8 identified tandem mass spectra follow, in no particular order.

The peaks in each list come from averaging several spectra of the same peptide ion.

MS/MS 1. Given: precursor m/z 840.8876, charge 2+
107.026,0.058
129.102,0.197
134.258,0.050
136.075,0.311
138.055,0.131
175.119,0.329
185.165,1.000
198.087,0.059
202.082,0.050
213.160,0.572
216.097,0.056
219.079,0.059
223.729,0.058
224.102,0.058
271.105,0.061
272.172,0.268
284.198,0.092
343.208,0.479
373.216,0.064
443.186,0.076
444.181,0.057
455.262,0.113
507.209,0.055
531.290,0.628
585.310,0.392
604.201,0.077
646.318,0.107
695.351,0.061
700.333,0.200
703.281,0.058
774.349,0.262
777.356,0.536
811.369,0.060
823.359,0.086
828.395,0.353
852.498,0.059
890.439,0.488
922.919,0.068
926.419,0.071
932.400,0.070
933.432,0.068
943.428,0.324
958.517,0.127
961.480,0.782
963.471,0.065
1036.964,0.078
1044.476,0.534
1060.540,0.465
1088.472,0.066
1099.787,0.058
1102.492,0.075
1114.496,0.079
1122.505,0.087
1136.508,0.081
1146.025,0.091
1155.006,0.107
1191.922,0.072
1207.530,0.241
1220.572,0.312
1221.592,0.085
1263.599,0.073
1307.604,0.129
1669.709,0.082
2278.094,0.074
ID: GTTNSC[Carbamidomethyl]VAIMDGTTPR
Match confidence: almost certain
PTMs: carbamidomethylation on C6; Bond coverage: 12 of 15; Organism: Escherichia coli
Labelled peaks:
175.119: y1
272.172: y2
373.216: y3
531.290: y5
646.318: y6
777.356: y7
890.439: y8
961.480: y9
1060.540: y10
1220.572: y11
1307.604: y12
1207.530: b12
443.186: b5-H2O
444.181: b5-NH3
604.201: b6-NH3
703.281: b7-NH3
284.198: internal VAI
1221.592: y11 iso1

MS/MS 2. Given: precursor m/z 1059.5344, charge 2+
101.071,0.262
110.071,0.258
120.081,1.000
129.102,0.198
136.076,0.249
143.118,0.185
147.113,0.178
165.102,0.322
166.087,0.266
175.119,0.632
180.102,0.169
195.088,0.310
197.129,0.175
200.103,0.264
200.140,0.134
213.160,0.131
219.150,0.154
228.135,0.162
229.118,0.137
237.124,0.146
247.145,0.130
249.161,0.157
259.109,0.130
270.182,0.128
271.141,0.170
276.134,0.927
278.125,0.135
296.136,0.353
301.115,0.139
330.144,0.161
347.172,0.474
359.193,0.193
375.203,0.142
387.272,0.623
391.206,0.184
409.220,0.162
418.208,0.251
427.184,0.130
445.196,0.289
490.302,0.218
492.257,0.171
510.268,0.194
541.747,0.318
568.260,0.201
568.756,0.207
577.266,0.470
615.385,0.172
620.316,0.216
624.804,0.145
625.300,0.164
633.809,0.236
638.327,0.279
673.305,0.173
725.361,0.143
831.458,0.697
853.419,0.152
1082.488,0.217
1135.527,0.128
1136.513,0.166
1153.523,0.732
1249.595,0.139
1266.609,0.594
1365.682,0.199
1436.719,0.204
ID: GHTLTQSQNDALVAVFQAAF
Match confidence: almost certain
PTMs: none; Bond coverage: 14 of 19; Organism: Escherichia coli
Labelled peaks:
166.087: y1
237.124: y2
195.088: b2
296.136: b3
409.220: b4
510.268: b5
638.327: b6
725.361: b7
853.419: b8
1082.488: b10
541.747: b10^2+
1153.523: b11
577.266: b11^2+
1266.609: b12
633.809: b12^2+
1365.682: b13
1436.719: b14
418.208: y4-H2O
278.125: b3-H2O
391.206: b4-H2O
492.257: b5-H2O
620.316: b6-H2O
568.260: b11-H2O^2+
568.756: b11-NH3^2+
1249.595: b12-NH3
624.804: b12-H2O^2+
625.300: b12-NH3^2+
200.103: internal QA
213.160: internal LV
219.150: internal VF-CO
247.145: internal VF
270.182: internal VAV
271.141: internal QAA
276.134: internal FQ
301.115: internal NDA
330.144: internal SQN
347.172: internal FQA
375.203: internal VFQ
101.071: immonium Q
110.071: immonium H
120.081: immonium F

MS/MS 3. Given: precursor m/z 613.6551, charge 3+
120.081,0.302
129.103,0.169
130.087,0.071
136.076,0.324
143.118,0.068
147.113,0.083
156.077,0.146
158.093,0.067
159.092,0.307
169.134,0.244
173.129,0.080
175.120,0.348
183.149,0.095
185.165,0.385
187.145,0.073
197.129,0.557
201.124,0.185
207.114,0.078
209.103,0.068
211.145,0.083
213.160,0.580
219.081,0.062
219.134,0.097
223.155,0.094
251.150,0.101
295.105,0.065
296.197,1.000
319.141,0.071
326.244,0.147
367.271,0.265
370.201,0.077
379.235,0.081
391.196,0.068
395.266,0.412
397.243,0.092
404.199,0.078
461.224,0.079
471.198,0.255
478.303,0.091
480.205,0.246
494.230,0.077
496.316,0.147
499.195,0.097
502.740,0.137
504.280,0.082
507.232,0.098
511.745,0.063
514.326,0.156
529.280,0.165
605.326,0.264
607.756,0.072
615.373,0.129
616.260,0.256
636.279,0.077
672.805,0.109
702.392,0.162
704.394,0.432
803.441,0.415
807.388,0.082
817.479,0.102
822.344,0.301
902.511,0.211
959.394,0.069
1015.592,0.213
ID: HIHASFNNTIVTITDR
Match confidence: almost certain
PTMs: none; Bond coverage: 9 of 15; Organism: Escherichia coli
Labelled peaks:
175.120: y1
391.196: y3
504.280: y4
605.326: y5
704.394: y6
817.479: y7
251.150: b2
807.388: b7
404.199: b7^2+
461.224: b8^2+
511.745: b9^2+
158.093: y1-NH3
370.201: b3-H2O
502.740: b9-H2O^2+
223.155: a2
120.081: immonium F

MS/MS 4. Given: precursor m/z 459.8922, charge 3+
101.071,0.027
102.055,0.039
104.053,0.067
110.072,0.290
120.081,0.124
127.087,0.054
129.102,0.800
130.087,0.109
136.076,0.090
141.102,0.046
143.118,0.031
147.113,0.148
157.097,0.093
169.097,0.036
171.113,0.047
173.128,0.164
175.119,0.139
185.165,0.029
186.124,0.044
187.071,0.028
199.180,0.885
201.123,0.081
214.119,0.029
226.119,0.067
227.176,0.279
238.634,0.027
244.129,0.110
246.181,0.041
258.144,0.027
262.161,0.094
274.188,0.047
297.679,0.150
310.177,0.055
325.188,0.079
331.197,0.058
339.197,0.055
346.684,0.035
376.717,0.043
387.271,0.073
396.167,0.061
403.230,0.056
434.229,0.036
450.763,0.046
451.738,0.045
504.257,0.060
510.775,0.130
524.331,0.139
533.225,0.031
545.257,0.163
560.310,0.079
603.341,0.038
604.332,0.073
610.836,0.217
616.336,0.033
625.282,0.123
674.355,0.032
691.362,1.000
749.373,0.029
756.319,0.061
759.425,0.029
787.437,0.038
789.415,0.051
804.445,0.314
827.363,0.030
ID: HKWVAMGEEYK
Match confidence: highly likely
PTMs: none; Bond coverage: 5 of 10; Organism: Escherichia coli
Labelled peaks:
147.113: y1
310.177: y2
625.282: y5
756.319: y6
827.363: y7
129.102: y1-H2O
130.087: y1-NH3
434.229: b3-H2O
604.332: b5-H2O
102.055: immonium E
104.053: immonium M
110.072: immonium H
136.076: immonium Y

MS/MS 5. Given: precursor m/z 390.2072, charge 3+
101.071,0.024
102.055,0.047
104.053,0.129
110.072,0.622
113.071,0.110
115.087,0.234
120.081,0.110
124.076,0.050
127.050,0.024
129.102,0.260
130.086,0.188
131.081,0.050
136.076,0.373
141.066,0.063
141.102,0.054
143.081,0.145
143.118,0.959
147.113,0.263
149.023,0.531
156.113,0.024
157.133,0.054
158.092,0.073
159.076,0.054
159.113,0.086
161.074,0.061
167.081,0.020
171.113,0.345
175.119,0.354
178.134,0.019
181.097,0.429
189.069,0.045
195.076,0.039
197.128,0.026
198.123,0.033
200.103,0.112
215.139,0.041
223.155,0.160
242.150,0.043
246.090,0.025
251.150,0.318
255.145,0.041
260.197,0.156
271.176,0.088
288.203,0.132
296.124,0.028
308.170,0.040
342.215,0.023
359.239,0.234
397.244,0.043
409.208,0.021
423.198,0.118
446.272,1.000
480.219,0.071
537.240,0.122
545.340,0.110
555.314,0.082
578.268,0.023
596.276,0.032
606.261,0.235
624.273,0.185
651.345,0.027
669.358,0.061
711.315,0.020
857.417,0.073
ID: HLGN[Deamidated]GGSVSAIR
Match confidence: almost certain
PTMs: deamidation on N4; Bond coverage: 10 of 11; Organism: Escherichia coli
Labelled peaks:
175.119: y1
288.203: y2
359.239: y3
446.272: y4
545.340: y5
251.150: b2
308.170: b3
423.198: b4
480.219: b5
537.240: b6
624.273: b7
158.092: y1-NH3
271.176: y2-NH3
342.215: y3-NH3
606.261: b7-H2O
223.155: a2
596.276: a7
131.081: internal SA-CO
141.066: internal SA-H2O
143.118: internal LG-CO
159.076: internal SA
171.113: internal LG
110.072: immonium H

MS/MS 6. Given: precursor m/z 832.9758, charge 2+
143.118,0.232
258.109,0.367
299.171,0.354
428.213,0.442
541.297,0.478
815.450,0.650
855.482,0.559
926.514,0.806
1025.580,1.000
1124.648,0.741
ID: GLQELVVATGGSLHRK
Match confidence: highly likely
PTMs: none; Bond coverage: 5 of 15; Organism: Escherichia coli
Labelled peaks:
855.482: y8
926.514: y9
1124.648: y11
299.171: b3
428.213: b4
541.297: b5
143.118: a2
258.109: internal QE

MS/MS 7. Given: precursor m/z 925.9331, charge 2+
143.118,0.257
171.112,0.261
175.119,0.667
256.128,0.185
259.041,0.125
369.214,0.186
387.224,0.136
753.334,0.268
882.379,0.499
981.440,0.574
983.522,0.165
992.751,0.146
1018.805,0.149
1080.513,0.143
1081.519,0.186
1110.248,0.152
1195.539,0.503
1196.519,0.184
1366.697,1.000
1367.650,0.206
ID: GLQDELDVVEGMQFDR
Match confidence: highly likely
PTMs: none; Bond coverage: 7 of 15; Organism: Escherichia coli
Labelled peaks:
175.119: y1
753.334: y6
882.379: y7
981.440: y8
1080.513: y9
1195.539: y10
171.112: b2
143.118: a2
1081.519: y9 iso1

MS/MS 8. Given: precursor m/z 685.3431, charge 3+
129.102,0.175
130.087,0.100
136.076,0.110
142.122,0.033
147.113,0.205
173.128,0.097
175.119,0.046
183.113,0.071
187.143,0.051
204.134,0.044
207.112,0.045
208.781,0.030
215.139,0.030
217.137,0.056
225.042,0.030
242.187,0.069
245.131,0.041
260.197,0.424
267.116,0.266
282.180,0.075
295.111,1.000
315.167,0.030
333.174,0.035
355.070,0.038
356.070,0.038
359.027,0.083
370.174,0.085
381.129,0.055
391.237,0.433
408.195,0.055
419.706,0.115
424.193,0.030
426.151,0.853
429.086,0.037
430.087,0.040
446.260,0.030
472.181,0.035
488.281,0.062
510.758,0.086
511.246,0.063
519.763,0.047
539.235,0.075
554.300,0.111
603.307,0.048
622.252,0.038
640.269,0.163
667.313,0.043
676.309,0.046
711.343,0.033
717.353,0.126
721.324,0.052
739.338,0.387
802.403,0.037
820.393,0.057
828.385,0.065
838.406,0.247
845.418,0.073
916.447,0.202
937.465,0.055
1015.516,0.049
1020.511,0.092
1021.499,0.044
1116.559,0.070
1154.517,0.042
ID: HSQASEVVVTVAQN[Deamidated]DNQVK
Match confidence: highly likely
PTMs: deamidation on N14; Bond coverage: 9 of 18; Organism: Escherichia coli
Labelled peaks:
147.113: y1
488.281: y4
603.307: y5
424.193: b4
640.269: b6
739.338: b7
370.174: b7^2+
838.406: b8
419.706: b8^2+
937.465: b9
519.763: b10^2+
129.102: y1-H2O
130.087: y1-NH3
828.385: y7-H2O
622.252: b6-H2O
721.324: b7-H2O
820.393: b8-H2O
1020.511: b10-H2O
1021.499: b10-NH3
510.758: b10-H2O^2+
717.353: b14-H2O^2+
711.343: a7

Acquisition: Sample species: Escherichia coli. Fragmentation type: HCD.